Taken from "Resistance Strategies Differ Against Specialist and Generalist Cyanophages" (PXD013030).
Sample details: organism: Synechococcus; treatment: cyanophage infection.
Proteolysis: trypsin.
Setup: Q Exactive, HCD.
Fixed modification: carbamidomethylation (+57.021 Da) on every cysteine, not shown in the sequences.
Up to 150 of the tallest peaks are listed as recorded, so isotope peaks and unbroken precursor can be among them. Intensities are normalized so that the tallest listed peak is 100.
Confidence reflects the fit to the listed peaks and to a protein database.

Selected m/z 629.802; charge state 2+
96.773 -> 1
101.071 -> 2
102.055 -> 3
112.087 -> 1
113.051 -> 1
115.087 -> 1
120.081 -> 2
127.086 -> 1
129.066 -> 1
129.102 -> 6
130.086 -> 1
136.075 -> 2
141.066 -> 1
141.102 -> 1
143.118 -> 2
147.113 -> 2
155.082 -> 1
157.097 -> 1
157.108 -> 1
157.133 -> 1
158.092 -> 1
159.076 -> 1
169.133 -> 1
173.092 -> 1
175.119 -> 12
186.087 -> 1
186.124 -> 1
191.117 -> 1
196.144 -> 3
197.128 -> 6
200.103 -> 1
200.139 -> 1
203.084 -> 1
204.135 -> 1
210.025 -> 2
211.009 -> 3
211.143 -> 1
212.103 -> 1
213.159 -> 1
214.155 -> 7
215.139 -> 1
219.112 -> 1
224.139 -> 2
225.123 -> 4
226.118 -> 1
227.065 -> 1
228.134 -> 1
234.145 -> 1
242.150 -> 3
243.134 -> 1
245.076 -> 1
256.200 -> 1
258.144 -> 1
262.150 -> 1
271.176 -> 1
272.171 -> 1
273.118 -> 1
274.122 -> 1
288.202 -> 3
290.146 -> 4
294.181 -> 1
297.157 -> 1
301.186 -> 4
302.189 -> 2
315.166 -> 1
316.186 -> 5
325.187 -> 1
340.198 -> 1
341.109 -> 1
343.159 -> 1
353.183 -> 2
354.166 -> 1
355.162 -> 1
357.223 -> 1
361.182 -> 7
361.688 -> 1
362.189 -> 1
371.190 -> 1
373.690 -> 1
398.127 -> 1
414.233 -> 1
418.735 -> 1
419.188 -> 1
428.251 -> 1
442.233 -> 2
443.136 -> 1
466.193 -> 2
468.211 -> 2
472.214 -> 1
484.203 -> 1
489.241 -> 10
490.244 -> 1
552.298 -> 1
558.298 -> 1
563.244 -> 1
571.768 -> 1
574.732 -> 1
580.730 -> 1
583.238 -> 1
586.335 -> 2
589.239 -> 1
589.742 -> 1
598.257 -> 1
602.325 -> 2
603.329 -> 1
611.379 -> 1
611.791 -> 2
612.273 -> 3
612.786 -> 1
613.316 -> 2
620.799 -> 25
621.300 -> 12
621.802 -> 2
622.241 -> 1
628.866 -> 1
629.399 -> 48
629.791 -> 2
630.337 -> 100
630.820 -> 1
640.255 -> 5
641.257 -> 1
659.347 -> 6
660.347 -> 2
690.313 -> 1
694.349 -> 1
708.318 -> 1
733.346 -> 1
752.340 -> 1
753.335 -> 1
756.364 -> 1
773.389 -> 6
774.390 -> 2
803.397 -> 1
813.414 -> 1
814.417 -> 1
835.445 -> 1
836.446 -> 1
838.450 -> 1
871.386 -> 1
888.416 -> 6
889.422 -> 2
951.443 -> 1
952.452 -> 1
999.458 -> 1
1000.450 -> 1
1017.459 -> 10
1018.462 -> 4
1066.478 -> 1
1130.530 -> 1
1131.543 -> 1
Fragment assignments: 101.071 (a1), 102.055 (immonium E), 112.087 (immonium R-NH3), 157.108 (y1-H2O), 158.092 (y1-NH3), 175.119 (y1), 200.103 (int(QA)), 214.155 (a2), 215.139 (int(LE-CO)), 224.139 (b2-H2O), 225.123 (b2-NH3), 227.065 (int(ED-H2O)), 242.150 (b2), 243.134 (int(LE)), 245.076 (int(ED)), 273.118 (y2-NH3), 290.146 (y2), 353.183 (b3-H2O), 354.166 (b3-NH3), 361.182 (y3), 362.189 (y3 iso1), 371.190 (b3), 468.211 (b4-H2O), 472.214 (y4-NH3), 489.241 (y4), 490.244 (y4 iso1), 583.238 (b5-NH3), 602.325 (y5), 603.329 (y5 iso1), 620.799 (prec-H2O^2), 621.300 (prec-H2O^2 iso1), 621.802 (prec-H2O^2 iso2), 640.255 (b6-NH3), 641.257 (b6-NH3 iso1), 659.347 (y6), 660.347 (y6 iso1), 756.364 (y7-NH3), 773.389 (y7), 774.390 (y7 iso1), 871.386 (y8-NH3), 888.416 (y8), 889.422 (y8 iso1), 951.443 (b9-H2O), 1017.459 (y9), 1018.462 (y9 iso1), 1066.478 (b10-H2O)
Match: QLEDNGIQADR
How sure: high, 99%
Elemental formula: C50H83N17O21
Bonds covered: 9 of 10